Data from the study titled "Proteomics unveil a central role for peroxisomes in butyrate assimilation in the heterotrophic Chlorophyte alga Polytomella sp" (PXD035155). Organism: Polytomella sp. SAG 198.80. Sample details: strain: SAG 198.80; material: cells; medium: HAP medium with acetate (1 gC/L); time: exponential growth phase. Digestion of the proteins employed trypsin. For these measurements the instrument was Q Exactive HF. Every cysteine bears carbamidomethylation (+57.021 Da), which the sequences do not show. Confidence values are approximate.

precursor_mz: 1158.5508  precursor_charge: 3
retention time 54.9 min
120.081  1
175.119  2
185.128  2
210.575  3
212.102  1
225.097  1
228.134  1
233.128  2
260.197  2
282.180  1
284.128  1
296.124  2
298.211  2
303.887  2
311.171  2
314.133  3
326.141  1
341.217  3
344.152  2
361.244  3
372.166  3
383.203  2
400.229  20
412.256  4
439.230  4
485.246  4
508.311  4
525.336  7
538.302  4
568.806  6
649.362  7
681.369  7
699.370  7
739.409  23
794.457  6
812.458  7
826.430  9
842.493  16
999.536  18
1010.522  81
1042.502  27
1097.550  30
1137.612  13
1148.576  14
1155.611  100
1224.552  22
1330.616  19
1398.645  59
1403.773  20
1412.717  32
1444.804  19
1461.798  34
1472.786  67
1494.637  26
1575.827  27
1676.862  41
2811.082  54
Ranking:
1. SHFLTLLDDIPTDFAGSSSADDASPSSPLEPQR, fairly confident, 90%
Chemical formula: C150H229N39O56 | Precursor mass error: +1.0 ppm | Share of listed intensity explained: 46% | Bond coverage: 14 of 32 | From protein: Ubiquitinyl hydrolase 1 (PPAR00522_LOCUS19986, A0A7S0VK95)
Fragment annotation:
120.081  1 Imm-F
175.119  2 y1
185.128  2 unknown
210.575  3 unknown
212.102  1 unknown
225.097  1 b2
228.134  1 unknown
233.128  2 unknown
260.197  2 unknown
282.180  1 unknown
284.128  1 unknown
296.124  2 PTD-18 internal
298.211  2 unknown
303.887  2 unknown
311.171  2 unknown
314.133  3 PTD internal
326.141  1 unknown
341.217  3 unknown
344.152  2 unknown
361.244  3 unknown
372.166  3 b3
383.203  2 y3-17
400.229  20 y3
412.256  4 unknown
439.230  4 unknown
485.246  4 b4
508.311  4 unknown
525.336  7 unknown
538.302  4 unknown
568.806  6 unknown
649.362  7 unknown
681.369  7 b6-18
699.370  7 b6
739.409  23 y6
794.457  6 b7-18
812.458  7 b7
826.430  9 y7
842.493  16 unknown
999.536  18 unknown
1010.522  81 y9
1042.502  27 b9
1097.550  30 y10
1137.612  13 b10-18
1148.576  14 unknown
1155.611  100 b10
1224.552  22 unknown
1330.616  19 unknown
1398.645  59 y13
1403.773  20 unknown
1412.717  32 unknown
1444.804  19 unknown
1461.798  34 unknown
1472.786  67 unknown
1494.637  26 unknown
1575.827  27 unknown
1676.862  41 unknown
2811.082  54 unknown